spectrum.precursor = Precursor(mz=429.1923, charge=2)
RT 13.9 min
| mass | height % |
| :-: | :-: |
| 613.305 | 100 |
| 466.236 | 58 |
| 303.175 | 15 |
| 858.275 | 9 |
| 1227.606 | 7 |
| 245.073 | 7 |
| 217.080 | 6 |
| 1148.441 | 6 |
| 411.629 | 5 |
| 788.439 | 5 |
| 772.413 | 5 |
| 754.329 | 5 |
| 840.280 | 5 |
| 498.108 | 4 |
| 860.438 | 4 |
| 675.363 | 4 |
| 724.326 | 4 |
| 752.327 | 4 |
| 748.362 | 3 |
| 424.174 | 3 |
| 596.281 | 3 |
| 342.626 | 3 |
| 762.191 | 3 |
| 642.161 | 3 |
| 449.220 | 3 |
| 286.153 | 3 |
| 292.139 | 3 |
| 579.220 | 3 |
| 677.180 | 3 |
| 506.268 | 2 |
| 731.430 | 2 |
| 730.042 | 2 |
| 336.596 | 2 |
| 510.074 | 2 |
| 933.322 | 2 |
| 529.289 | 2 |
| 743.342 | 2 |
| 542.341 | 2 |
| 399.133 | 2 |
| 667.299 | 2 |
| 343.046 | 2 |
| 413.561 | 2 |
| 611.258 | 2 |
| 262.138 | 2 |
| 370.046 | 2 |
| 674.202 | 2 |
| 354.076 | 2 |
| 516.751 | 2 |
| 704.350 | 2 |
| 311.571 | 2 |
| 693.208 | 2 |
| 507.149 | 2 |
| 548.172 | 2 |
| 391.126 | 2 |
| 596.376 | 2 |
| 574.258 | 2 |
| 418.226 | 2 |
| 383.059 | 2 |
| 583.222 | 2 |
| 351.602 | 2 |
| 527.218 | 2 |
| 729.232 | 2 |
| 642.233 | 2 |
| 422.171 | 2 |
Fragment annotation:
- y3 +AGR, 303.18
- y4 +Y, 466.24
- y5 +F, 613.31
- b2 +DE, 245.07
- y3-NH3, 286.15
- y4-NH3, 449.22
- y5-NH3, 596.28
- a2, 217.08
Best hit: DEFYAGR
Probability correct: 0.90
PTMs: none
Cleavages seen: 3 of 6
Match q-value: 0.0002
Protein's organism: Periconia digitata
Observed mass: 856.370 Da

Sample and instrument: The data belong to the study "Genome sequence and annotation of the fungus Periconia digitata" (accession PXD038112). The sample derives from Periconia digitata. The sample: strain: Y3 (CNCM I-4278); material: mycelium. Enzymatic digestion was performed using trypsin. Analysis was carried out on timsTOF Pro.